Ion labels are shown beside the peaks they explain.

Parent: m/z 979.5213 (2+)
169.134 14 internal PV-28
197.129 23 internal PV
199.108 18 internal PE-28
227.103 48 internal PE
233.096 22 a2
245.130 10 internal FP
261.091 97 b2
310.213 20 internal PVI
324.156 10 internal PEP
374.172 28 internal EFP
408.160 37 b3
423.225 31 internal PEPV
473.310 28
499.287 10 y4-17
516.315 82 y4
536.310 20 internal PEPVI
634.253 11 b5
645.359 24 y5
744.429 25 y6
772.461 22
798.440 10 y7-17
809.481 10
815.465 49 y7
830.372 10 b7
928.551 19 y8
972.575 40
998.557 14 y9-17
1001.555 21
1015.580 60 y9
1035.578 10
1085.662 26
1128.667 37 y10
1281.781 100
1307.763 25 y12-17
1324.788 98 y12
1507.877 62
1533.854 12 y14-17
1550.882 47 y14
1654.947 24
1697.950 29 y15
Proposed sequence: MEFPEPVISIAVEPK[+43.0058]TK (confidence 0.85) or anything else (confidence 0.15)
Molecular formula: C89H144N20O27S
Monoisotopic mass: 1957.0231 Da
Precursor error: +2.6 ppm
Measured neutral mass: 1957.028 Da
Residues whose order the peaks leave open: M1-E2, P4-E5, P6-V7, P14-K17

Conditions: Organism(s): Enterobacter cloacae. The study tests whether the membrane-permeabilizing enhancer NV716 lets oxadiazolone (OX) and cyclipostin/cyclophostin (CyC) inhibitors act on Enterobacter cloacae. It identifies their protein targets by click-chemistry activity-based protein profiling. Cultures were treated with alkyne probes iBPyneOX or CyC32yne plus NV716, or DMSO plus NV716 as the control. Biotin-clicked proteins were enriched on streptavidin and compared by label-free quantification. Protein cleavage by trypsin. Instrument | Q Exactive Plus. Where isotope peaks gave a fragment's charge, it was converted to its singly charged m/z.